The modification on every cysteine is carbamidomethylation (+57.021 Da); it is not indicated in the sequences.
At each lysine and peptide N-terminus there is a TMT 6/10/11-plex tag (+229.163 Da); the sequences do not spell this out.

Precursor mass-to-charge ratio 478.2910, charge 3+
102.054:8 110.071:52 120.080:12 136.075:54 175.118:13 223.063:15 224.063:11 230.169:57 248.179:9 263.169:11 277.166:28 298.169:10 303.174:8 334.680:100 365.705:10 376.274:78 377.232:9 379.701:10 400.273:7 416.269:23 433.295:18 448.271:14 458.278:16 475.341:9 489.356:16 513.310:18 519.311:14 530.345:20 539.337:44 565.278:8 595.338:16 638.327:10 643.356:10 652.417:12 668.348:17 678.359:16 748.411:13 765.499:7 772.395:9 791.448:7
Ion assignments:
ion	m/z
y1 +K	376.274
y2 +Y	539.337
y3 +I	652.417
y4 +L	765.499
b2 +SV	416.269
b3++ +H	277.166
b4 +D	668.348
b4++	334.680
H immonium	110.071
Y immonium	136.075
tag ion	230.169
Best match: SVHDLIYK, probability 0.99
Modified residues: only the fixed ones
Formula: C61[13C]8H111N13[15N]2O17
Monoisotopic mass: 1431.8491 Da
Matched intensity: 58%
Precursor neutral mass: 1431.851 Da

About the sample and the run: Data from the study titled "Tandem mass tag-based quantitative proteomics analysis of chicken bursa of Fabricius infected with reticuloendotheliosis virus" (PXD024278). Organism(s): Gallus gallus. The protein sample was treated with trypsin for digestion. Instrument used: Q Exactive Plus. Fragmentation used: HCD.